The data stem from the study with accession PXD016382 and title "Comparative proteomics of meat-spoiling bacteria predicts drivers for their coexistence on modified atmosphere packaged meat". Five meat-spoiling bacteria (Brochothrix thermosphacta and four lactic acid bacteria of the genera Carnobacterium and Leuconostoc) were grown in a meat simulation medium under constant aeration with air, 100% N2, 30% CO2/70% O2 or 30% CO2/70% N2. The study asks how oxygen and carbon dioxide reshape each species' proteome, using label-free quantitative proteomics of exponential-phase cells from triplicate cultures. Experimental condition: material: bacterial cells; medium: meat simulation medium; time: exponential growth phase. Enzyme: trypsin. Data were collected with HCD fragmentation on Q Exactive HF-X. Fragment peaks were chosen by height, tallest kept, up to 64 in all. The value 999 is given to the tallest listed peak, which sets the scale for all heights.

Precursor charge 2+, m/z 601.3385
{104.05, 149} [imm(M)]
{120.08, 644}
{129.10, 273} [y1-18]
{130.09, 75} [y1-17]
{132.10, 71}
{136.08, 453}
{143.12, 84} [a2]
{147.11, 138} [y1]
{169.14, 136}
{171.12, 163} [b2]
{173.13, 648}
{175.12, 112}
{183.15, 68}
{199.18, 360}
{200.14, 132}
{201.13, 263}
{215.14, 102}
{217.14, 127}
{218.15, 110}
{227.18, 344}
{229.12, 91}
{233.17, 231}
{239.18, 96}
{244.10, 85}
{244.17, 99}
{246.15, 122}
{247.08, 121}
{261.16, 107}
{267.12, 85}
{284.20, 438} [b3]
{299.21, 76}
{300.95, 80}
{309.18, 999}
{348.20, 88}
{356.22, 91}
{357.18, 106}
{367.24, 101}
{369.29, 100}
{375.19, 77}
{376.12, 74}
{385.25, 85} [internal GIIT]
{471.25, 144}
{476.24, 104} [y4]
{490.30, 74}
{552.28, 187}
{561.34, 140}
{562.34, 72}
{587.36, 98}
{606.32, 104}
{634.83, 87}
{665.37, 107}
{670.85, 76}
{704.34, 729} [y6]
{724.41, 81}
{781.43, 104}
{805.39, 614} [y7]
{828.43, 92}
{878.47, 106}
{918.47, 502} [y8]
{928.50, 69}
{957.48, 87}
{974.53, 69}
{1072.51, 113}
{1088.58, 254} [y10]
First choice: IGIITPMAEEK - 99%
Formula: C53H92N12O17S
Calculated monoisotopic mass: 1200.6424 Da
Error: +16.7 ppm
Matched intensity: 31%
Cleavages seen: 7 of 10
Residues the ladder does not order: P6-M7, A8-E10
Probable second peptide in the scan: AKVPLSEM(ox)FGYATTLR/3 at m/z 600.66, with 175.12 (y1); 200.14 (b2); 299.21 (b3); 490.30 (y4); 561.34 (y5); 724.41 (y6); 781.43 (y7); 928.50 (y8)